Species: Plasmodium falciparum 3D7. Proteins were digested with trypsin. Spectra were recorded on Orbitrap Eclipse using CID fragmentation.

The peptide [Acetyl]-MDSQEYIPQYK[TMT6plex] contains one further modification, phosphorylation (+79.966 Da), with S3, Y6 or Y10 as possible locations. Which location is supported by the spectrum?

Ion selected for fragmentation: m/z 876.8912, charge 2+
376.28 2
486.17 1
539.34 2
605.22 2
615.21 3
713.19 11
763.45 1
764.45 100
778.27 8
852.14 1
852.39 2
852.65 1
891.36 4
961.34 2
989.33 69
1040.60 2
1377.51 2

The site turns out to be S3: [Acetyl]-MDS[Phospho]QEYIPQYK[TMT6plex]. A fit to b5 at 713.19 and y6 at 1040.60 is obtained with S3 and not with Y6. A fit to b5 at 713.19, y4 at 764.45 and b7 at 989.33 is obtained with S3 and not with Y10.

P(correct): 99%
Assignments:
| m/z | ion |
|---|---|
| 376.28 | y1 |
| 486.17 | b4-H3PO4 |
| 539.34 | y2 |
| 615.21 | b5-H3PO4 |
| 713.19 | b5 |
| 764.45 | y4 |
| 778.27 | b6-H3PO4 |
| 891.36 | b7-H3PO4 |
| 961.34 | a7 |
| 989.33 | b7 |
| 1040.60 | y6 |
| 1377.51 | b10 |